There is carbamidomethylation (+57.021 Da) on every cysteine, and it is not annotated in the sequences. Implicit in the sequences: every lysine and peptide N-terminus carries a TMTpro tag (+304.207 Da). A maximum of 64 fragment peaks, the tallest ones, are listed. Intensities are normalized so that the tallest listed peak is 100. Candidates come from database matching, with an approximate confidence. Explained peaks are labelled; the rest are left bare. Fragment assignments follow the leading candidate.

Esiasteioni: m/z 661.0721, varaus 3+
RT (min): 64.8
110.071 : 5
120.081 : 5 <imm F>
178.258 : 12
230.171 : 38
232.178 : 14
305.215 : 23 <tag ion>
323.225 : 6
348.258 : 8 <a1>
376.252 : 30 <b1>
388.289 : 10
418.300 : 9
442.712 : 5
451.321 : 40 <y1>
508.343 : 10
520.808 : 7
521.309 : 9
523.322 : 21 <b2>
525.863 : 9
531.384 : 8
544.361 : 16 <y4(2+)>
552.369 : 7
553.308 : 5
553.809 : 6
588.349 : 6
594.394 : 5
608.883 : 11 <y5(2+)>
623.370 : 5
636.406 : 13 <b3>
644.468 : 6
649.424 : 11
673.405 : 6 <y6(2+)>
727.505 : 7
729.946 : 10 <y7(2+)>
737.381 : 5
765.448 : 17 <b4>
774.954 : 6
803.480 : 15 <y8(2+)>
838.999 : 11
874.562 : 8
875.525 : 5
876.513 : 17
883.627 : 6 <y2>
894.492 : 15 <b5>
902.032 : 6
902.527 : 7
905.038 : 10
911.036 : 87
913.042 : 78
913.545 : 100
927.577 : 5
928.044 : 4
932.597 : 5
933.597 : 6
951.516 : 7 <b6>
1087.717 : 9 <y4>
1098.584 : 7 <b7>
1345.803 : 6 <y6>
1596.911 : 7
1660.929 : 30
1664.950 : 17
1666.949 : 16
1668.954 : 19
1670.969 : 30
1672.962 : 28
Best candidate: AFLEEGFKK
ID confidence: 99%
PTMs: only the fixed ones
Formula: C75[13C]21H152N14[15N]6O23
Error: +4.0 ppm
Intensity explained: 27%

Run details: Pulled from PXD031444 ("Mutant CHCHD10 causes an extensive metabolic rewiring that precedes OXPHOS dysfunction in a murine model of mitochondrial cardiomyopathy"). Source species: Mus musculus. Sample conditions: material: heart. Proteins were digested with trypsin. Fragmentation: HCD; instrument: Orbitrap Fusion Lumos.